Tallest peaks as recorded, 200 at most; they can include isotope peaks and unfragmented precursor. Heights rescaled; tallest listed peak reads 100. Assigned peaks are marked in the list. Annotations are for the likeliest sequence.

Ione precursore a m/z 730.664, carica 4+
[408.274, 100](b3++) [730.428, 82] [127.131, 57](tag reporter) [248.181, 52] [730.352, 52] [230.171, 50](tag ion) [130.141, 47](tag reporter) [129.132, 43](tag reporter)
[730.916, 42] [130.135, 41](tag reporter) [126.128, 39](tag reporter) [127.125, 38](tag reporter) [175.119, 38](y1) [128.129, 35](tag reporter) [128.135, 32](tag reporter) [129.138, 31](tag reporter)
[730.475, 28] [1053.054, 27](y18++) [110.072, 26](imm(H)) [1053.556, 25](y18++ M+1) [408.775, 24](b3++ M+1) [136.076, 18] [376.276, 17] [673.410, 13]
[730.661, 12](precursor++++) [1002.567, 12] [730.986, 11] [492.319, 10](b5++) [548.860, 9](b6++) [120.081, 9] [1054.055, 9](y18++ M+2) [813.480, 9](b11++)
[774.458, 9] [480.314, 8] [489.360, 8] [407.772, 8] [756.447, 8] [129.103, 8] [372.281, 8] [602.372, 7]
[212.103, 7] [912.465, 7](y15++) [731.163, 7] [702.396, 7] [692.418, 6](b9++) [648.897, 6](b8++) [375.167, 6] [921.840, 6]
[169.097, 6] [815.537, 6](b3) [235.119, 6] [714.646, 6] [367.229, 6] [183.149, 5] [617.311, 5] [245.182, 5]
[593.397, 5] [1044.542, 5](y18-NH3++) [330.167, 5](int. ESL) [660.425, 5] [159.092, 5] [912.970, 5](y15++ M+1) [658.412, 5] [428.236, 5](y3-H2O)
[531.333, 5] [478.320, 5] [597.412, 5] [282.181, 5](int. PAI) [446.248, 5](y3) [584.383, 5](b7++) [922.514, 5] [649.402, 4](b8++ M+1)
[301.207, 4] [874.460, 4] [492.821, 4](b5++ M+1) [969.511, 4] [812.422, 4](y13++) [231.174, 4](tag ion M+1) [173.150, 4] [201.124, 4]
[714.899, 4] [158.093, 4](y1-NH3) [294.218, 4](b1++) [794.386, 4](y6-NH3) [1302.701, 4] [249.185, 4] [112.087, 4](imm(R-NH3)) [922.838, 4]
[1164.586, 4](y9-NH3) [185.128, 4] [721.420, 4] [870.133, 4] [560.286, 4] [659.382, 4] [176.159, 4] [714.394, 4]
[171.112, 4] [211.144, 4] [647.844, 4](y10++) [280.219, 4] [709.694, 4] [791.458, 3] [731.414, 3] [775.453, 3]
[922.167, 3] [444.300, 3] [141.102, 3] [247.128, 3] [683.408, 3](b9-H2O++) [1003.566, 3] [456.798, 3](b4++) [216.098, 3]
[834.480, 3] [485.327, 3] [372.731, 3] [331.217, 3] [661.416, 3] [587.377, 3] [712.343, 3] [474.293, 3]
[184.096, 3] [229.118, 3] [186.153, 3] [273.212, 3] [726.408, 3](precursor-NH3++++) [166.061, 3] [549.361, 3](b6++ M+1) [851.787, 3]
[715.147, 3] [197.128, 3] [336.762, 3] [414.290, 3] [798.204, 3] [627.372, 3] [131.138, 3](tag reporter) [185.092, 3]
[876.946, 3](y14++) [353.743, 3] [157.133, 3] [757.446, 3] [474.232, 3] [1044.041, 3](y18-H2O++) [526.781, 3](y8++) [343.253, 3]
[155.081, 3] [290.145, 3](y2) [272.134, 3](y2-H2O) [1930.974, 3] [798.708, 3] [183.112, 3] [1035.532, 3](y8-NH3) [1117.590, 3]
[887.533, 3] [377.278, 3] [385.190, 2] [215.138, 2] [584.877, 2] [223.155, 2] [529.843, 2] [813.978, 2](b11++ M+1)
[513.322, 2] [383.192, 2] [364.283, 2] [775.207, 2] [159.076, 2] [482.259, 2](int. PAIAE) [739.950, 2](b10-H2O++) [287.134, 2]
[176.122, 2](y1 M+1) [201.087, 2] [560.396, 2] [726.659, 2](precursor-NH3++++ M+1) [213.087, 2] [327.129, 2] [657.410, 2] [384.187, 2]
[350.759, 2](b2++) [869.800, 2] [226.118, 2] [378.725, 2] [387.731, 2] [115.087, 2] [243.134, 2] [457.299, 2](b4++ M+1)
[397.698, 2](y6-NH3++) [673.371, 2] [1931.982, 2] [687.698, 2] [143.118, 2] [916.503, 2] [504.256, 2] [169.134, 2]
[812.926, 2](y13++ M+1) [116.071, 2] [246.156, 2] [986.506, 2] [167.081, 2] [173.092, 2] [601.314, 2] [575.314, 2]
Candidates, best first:
* [+229.1629]-K[+229.1629]LDPAIAESLELEQIHLDRDR	99%
Formula: C122[13C]8H217N33[15N]2O40 | Bond coverage: 14 of 20 | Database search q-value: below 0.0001 | Neutral mass: 2918.627 Da | Stretches of unproven order: L10-E11, L12-E13, Q14-D18

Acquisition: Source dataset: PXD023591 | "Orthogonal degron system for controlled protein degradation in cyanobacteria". organism=Synechococcus elongatus PCC 7942 = FACHB-805. The protease used was trypsin.